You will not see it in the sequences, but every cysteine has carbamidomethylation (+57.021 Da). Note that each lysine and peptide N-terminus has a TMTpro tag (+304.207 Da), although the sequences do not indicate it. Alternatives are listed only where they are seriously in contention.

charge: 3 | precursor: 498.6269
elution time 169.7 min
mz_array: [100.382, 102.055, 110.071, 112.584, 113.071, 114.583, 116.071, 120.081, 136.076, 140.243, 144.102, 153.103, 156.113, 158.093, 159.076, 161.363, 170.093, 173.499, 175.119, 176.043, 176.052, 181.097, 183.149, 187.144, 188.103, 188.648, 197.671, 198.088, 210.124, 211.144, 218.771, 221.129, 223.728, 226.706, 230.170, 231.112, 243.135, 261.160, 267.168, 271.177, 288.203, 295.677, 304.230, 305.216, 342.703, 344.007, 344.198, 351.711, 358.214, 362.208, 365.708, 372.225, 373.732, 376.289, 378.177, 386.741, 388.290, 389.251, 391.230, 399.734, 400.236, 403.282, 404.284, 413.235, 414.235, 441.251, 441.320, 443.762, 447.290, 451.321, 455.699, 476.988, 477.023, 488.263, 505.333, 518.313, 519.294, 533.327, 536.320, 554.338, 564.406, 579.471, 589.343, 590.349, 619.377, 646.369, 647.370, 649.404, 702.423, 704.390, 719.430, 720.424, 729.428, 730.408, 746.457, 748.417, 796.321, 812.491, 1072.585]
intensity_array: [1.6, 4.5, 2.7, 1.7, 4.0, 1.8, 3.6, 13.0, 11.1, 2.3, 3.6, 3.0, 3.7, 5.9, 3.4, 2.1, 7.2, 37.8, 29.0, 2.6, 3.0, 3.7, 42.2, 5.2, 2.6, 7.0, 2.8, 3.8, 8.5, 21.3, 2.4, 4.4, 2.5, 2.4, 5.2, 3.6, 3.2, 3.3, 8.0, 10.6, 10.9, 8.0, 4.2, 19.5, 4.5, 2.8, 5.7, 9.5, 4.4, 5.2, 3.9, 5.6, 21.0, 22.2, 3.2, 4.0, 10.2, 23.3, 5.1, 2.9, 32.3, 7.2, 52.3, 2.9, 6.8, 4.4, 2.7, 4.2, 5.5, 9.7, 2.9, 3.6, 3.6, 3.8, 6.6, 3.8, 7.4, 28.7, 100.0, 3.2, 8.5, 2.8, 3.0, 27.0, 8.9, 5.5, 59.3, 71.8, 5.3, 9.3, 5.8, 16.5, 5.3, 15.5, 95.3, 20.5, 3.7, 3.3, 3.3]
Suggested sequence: VEGGTPLFTLR
Match probability: 0.99
Modified residues: only the fixed ones
Molecular formula: C62[13C]7H113N15[15N]2O19
Explained intensity: 69%
Bond coverage: 10 of 10
Protein: Dihydrolipoyllysine-residue succinyltransferase component of 2-oxoglutarate dehydrogenase complex, mitochondrial (Dlst, Q9D2G2)
Protein positions: 135-145
Order not fixed by the main ion series: none
Identified fragments: y1 at 175.119, y2 at 288.203, y3 at 389.251, y4 at 536.320, y5 at 649.404, y6 at 746.457, y6^2 at 373.732, b1 at 404.284, b2 at 533.327, b3 at 590.349, b4 at 647.370, b5 at 748.417, y1-NH3 at 158.093, y2-NH3 at 271.177, y3-NH3 at 372.225, y4-H2O at 518.313, y4-NH3 at 519.294, y6-NH3 at 729.428, y8-H2O^2 at 443.762, y10-H2O at 1072.585, b5-H2O at 730.408, a1 at 376.289, a2 at 505.333, a4 at 619.377, a5 at 720.424, int GT at 159.076, int PL-CO at 183.149, int PL at 211.144, int LF at 261.160, int LFT-H2O at 344.198, int PLF at 358.214, int LFT at 362.208, immonium E at 102.055, immonium F at 120.081, tag ion at 305.216

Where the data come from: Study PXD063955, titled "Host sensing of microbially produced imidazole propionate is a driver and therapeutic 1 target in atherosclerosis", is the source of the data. Sample organism: Mus musculus. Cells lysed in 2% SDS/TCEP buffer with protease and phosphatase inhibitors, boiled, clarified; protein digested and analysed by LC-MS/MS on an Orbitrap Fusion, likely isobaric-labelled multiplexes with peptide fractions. The proteins were cleaved with trypsin. Tandem mass spectra were obtained on Orbitrap Fusion by means of HCD fragmentation.